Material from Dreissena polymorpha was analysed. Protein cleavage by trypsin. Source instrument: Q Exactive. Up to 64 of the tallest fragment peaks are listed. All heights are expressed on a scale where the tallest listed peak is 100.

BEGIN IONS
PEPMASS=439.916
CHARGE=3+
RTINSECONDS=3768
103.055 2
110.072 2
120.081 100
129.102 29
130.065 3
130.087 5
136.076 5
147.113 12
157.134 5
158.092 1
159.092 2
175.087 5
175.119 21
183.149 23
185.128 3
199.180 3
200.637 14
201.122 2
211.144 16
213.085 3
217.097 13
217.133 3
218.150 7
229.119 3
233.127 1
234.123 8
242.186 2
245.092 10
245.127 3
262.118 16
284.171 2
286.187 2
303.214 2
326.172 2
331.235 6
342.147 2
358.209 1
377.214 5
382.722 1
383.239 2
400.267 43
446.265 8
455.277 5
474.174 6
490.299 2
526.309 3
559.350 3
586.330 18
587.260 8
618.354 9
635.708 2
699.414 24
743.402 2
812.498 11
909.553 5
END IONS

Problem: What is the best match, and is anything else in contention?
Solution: {"FNFPIIADPKR": "99%"}

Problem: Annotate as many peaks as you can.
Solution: {"immonium F": 120.081, "int IA-CO": 157.134, "y1-NH3": 158.092, "y1": 175.119, "int PI-CO": 183.149, "int IA": 185.128, "y3^2+": 200.637, "int PI": 211.144, "int DP": 213.085, "int FP-CO": 217.133, "a2": 234.123, "b2-NH3": 245.092, "int FP": 245.127, "b2": 262.118, "y2-NH3": 286.187, "y2": 303.214, "int FPI": 358.209, "y3-NH3": 383.239, "y3": 400.267, "y8^2+": 455.277, "y5": 586.330, "y6": 699.414, "y7": 812.498, "y8": 909.553}

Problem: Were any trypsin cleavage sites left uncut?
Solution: The number of missed sites is 1: after K10.

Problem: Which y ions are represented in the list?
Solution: y1, y2, y3, y5, y6, y7 and y8.